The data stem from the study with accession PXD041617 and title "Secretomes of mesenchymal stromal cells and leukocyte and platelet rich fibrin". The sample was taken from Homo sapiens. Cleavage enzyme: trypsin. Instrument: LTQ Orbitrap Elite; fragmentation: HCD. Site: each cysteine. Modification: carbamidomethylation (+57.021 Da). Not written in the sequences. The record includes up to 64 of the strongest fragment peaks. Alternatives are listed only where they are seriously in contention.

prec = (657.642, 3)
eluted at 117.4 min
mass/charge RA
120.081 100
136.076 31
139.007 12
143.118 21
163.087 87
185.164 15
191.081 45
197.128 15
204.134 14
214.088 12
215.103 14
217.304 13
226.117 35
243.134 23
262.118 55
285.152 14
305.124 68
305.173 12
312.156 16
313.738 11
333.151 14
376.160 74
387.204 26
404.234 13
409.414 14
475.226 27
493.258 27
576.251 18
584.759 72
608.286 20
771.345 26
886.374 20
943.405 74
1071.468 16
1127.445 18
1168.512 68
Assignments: y2 (204.134), y5 (493.258), y6 (608.286), y7 (771.345), y8 (886.374), y9 (943.405), y10 (1071.468), y11 (1168.512), y11++ (584.759), b1 (191.081), b2 (305.124), b3 (376.160), b4 (475.226), y11-NH3++ (576.251), a1 (163.087), internal PQ (226.117), internal NAV (285.152), imm. F (120.081), imm. Y (136.076)
Putative peptide: [Carbamyl]-FNAVLTNPQGDYDTSTGK - 85%; or anything else - 15%
Modified residues: carbamylation on the N-terminus | Chemical formula: C84H127N23O32 | Share of listed intensity explained: 73% | Cleavages seen: 12 of 17 | From protein: Complement C1q subcomponent subunit C (C1QC, P02747) | Protein positions: 140-157 | Species: Homo sapiens | Residues whose order the peaks leave open: L5-N7, T14-T16, G17-K18